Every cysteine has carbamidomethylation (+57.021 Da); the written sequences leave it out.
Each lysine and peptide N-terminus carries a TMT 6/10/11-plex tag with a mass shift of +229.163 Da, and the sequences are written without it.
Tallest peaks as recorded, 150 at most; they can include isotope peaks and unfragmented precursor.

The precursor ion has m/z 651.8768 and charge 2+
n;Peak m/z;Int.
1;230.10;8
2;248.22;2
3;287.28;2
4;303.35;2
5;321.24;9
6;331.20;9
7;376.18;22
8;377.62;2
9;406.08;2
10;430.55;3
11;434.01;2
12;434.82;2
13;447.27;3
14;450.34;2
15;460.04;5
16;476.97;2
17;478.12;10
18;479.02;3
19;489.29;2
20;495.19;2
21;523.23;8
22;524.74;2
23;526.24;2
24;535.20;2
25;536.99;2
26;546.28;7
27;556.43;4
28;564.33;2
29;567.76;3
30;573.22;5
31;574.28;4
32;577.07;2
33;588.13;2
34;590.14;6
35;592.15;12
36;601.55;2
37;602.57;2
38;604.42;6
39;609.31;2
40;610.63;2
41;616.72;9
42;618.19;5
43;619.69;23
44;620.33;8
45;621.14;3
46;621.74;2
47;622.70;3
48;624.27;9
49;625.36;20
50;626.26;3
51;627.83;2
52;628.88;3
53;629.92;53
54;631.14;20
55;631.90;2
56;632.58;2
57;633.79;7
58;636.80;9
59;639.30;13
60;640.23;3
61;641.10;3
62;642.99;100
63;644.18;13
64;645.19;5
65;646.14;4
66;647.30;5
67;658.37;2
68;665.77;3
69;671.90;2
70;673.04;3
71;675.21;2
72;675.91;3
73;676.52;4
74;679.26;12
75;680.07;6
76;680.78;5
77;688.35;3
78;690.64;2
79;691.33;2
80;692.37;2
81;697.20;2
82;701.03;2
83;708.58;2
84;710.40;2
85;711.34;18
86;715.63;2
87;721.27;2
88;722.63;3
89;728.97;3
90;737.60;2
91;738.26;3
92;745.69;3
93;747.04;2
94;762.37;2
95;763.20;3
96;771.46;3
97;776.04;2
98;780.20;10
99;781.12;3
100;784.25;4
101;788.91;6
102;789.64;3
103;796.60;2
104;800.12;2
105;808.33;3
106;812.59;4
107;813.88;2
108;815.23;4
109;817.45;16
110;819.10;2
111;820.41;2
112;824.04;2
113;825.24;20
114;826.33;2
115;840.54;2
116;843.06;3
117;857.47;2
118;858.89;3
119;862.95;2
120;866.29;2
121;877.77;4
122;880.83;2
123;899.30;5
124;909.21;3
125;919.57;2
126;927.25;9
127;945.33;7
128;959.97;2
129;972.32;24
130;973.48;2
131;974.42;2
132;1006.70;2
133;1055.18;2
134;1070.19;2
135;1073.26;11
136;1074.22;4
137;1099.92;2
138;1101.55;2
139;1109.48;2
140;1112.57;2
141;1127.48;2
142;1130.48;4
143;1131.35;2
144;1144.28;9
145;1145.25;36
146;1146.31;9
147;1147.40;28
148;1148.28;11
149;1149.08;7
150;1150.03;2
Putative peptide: TFNSTFK
Assignment confidence: confident, 99%
Mods: only the fixed ones
Molecular formula: C55[13C]8H97N11[15N]2O16
Precursor mass error: +0.4 ppm
Explained intensity: 32%
Bonds covered: 6 of 6
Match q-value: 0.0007
Protein match: Neuropilin and tolloid-like protein 2 (Neto2, Q8BNJ6)
Protein positions: 473-479
Fragment ions:
376.18	y1 +K
523.23	y2 +F
624.27	y3 +T
711.34	y4 +S
825.24	y5 +N
972.32	y6 +F
331.20	b1 +T
478.12	b2 +F
592.15	b3 +N
679.26	b4 +S
780.20	b5 +T
927.25	b6 +F
460.04	b2-H2O
763.20	b5-NH3
909.21	b6-H2O
642.99	precursor-H2O²⁺
479.02	b2 iso1
680.07	b4 iso1
781.12	b5 iso1
826.33	y5 iso1
973.48	y6 iso1

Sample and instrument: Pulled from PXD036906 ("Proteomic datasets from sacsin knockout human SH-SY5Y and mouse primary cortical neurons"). Taxon: Mus musculus. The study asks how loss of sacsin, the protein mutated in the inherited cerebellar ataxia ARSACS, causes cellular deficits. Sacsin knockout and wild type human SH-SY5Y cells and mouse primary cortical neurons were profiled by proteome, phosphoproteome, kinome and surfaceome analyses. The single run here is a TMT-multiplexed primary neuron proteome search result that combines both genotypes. Enzymatic digestion was performed using trypsin. Ion dissociation was performed by CID. Low-resolution MS/MS; allow 0.5 m/z on fragment masses.